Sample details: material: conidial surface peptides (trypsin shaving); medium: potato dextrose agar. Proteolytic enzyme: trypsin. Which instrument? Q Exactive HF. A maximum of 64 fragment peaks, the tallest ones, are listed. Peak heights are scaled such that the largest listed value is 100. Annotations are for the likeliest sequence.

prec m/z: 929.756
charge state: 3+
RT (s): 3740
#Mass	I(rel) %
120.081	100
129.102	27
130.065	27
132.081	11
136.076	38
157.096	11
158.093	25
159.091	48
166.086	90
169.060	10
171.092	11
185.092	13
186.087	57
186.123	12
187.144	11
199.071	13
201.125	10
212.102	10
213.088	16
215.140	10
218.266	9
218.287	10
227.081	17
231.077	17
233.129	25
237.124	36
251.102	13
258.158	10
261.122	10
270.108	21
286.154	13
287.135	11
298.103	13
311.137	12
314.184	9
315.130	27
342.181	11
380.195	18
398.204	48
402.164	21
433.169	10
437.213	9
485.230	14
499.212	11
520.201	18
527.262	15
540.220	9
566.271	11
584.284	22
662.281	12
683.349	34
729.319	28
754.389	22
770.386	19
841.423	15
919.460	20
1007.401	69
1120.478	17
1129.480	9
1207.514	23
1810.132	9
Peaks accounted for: 166.086 y1 +F, 237.124 y2 +A, 919.460 y8, 186.087 b2 +NA, 315.130 b3 +E, 402.164 b4 +S, 499.212 b5 +P, 662.281 b6 +Y, 169.060 b2-17, 298.103 b3-17, 158.093 a2, 287.135 a3, 270.108 int(PDG), 342.181 int(PPF), 398.204 int(PDGK), 527.262 int(PPFGGA), 584.284 int(PDGKW), 683.349 int(PDGKWV), 120.081 immonium F, 136.076 immonium Y, 159.091 immonium W
First choice: NAESPYPPFGGASDYDLSPDGKWVAF
Confidence in the match: 0.90
Elemental formula: C129H175N29O41